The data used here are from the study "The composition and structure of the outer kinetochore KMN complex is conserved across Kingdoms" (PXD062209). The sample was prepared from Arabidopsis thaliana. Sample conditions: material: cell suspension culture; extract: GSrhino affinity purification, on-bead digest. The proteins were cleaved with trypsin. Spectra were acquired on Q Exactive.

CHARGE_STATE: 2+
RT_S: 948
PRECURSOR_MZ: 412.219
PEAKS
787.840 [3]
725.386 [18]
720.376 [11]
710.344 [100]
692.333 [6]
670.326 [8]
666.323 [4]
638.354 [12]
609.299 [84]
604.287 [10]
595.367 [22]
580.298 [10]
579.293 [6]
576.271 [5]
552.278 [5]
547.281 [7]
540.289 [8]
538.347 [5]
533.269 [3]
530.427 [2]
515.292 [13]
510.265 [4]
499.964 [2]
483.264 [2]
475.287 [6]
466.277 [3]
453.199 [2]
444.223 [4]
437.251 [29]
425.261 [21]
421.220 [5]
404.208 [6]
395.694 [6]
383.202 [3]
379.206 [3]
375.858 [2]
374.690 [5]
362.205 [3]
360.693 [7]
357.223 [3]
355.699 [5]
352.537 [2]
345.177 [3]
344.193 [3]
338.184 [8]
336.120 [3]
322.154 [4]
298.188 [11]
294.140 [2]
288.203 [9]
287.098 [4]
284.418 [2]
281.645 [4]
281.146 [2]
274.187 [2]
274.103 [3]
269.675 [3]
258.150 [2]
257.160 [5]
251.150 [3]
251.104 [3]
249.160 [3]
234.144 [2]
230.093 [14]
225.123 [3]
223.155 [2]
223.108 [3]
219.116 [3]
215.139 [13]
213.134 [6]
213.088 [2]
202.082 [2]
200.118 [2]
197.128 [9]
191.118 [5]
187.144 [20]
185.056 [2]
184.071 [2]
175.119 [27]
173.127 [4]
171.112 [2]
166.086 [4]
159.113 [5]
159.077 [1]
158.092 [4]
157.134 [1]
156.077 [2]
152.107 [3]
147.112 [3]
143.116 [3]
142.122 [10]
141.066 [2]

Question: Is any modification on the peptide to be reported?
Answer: No reportable modification.

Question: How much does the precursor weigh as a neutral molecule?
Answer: Take the m/z, subtract 1.00728, multiply what remains by 2, and you get 822.423 Da.

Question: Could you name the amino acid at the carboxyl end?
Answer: Arginine, written R.

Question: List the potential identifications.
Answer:
- ITGDYVR: 0.99

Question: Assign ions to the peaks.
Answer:
175.119: y1 +R
274.187: y2 +V
437.251: y3 +Y
552.278: y4 +D
609.299: y5 +G
710.344: y6 +T
215.139: b2 +IT
158.092: y1-NH3
257.160: y2-NH3
692.333: y6-H2O
197.128: b2-H2O
187.144: a2
141.066: int. TG-H2O
159.077: int. TG
274.103: int. TGD
336.120: int. GDY